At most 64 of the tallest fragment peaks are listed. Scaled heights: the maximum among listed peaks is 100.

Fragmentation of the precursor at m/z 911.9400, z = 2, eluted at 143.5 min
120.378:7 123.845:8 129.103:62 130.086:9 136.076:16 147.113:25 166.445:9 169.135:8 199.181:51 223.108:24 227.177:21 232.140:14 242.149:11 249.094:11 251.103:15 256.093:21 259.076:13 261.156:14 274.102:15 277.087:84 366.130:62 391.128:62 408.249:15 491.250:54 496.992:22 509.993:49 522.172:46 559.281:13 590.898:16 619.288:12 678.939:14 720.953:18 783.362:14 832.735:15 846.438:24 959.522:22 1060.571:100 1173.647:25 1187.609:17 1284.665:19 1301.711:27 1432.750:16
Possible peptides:
1. M[Oxidation]ENMQLTLNLQTENK | very high, 99%
PTMs: oxidation on M1
Intensity explained: 57%
Species: Homo sapiens
Order taken from the database: M1-E2, N9-Q11, T12-E13
Annotated peaks: 129.103: y1-H2O, 130.086: y1-NH3, 147.113: y1, 242.149: int(QL), 249.094: a2, 259.076: b2-H2O, 261.156: y2, 277.087: b2, 391.128: b3, 491.250: y4, 522.172: b4, 846.438: y7, 959.522: y8, 1060.571: y9, 1173.647: y10, 1284.665: y11-NH3, 1301.711: y11, 1432.750: y12

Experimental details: Species of origin: Homo sapiens. Recorded for this sample: strain: HEK293T; material: cells; method: Q Exactive, data-dependent MS/MS. Proteins were proteolysed with trypsin. Fragmentation method: HCD.